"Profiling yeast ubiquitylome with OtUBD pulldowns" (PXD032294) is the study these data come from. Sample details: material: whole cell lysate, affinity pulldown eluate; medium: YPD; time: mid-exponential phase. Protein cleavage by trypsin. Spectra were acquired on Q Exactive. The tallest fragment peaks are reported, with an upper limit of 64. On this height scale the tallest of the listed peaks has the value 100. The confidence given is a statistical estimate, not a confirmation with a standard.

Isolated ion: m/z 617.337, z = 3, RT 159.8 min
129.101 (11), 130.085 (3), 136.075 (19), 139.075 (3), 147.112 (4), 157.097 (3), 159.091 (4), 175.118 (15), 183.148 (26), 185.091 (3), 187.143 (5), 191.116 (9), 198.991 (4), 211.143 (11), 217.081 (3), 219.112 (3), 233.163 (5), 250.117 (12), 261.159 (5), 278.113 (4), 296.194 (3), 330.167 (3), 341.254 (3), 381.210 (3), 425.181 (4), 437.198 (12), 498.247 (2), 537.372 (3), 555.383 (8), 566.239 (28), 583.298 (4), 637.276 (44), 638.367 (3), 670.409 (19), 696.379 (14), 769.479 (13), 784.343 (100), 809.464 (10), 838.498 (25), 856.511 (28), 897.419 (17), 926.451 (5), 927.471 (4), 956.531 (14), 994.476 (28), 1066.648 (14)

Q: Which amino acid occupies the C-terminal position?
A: It is arginine (R).

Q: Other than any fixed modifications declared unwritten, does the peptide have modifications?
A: Yes, specifically methylthio (MMTS) blocking on C14.

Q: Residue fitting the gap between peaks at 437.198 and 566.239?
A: With a residue mass of 129.043, glutamate (E) matches the gap of 129.041.

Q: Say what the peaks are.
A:
int. SP-CO: 157.097
y1: 175.118
int. PI-CO: 183.148
int. SP: 185.091
int. FA-CO: 191.116
int. PI: 211.143
int. FA: 219.112
int. IF-CO: 233.163
int. IF: 261.159
int. TID: 330.167
b3: 341.254
y3: 437.198
b5-H2O: 537.372
b5: 555.383
y4: 566.239
y5: 637.276
b6: 670.409
b7: 769.479
y6: 784.343
b8-H2O: 838.498
b8: 856.511
y7: 897.419
y8: 994.476
b10: 1066.648

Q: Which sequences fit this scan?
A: KLVTIDVSPIFAEC(mmts)IR
Conf.: confident